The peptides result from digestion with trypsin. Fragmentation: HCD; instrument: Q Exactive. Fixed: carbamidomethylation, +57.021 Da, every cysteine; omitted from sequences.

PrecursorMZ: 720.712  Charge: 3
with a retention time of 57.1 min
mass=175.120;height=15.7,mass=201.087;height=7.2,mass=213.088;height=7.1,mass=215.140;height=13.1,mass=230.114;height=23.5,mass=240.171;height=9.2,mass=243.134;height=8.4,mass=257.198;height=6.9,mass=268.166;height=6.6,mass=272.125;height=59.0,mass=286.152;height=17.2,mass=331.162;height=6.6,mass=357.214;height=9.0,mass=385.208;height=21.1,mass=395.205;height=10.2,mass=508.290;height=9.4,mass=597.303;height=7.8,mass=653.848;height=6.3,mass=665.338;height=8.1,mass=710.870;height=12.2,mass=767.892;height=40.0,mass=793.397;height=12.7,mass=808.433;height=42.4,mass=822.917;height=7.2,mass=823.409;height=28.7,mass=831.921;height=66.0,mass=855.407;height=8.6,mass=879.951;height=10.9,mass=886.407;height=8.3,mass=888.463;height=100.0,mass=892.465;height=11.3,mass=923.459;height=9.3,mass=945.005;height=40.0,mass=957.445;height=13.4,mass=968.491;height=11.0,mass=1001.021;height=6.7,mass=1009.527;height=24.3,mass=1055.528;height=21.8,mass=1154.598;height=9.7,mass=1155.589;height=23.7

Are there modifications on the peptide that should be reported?
No.

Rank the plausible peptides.
AAEIIQNNLNRDSNVIYGR [confident]

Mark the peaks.
175.12 y1, 395.21 y3, 508.29 y4, 808.43 y7, 923.46 y8, 597.30 y10²⁺, 653.85 y11²⁺, 710.87 y12²⁺, 767.89 y13²⁺, 831.92 y14²⁺, 888.46 y15²⁺, 945.01 y16²⁺, 1009.53 y17²⁺, 272.13 b3, 385.21 b4, 822.92 y14-H2O²⁺, 823.41 y14-NH3²⁺, 879.95 y15-NH3²⁺, 1001.02 y17-NH3²⁺, 357.21 a4, 201.09 internal AE, 215.14 internal EI-CO, 243.13 internal EI

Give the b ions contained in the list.
b3 and b4.